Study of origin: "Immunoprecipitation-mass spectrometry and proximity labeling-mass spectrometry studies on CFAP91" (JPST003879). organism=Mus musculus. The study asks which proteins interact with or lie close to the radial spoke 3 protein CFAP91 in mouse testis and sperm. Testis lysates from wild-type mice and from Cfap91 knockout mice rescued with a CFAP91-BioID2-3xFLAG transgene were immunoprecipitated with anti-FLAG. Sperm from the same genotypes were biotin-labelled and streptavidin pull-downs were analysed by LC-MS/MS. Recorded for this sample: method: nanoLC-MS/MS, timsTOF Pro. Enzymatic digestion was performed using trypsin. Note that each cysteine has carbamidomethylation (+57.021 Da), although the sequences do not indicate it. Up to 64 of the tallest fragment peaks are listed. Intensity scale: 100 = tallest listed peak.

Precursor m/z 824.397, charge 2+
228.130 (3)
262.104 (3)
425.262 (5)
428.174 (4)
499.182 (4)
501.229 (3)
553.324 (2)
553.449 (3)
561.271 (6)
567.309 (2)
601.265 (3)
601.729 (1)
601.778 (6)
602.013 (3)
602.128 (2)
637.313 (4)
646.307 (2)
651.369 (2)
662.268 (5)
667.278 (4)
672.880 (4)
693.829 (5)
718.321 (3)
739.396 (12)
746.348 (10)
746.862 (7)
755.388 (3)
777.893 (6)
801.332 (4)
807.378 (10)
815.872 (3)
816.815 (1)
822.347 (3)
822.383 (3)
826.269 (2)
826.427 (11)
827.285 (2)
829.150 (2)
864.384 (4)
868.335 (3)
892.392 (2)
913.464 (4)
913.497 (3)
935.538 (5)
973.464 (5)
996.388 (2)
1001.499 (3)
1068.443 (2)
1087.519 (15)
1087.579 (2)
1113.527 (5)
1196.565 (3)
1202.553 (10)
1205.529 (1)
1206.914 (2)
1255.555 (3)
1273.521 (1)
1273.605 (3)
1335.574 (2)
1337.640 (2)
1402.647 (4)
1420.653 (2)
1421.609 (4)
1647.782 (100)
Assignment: GVAFADSSSSWQLHR, probability 99%
Monoisotopic mass: 1646.7801 Da
Backbone bonds with an ion: 10 of 14
From protein: Steroid 17-alpha-hydroxylase/17,20 lyase (Cyp17a1, P27786)
Location: 111-125
Neutral mass: 1646.779 Da
Matched peaks:
- 262.104: int. SSS
- 425.262: y3+
- 553.324: y4+
- 561.271: b6+
- 601.778: y10++
- 739.396: y5+
- 746.348: y13++
- 815.872: parent-NH3++
- 822.347: b9+
- 826.427: y6+
- 913.464: y7+
- 1087.519: y9+
- 1202.553: y10+
- 1205.529: b12-H2O+
- 1273.605: y11+
- 1402.647: y12-H2O+
- 1420.653: y12+
- 1647.782: parent+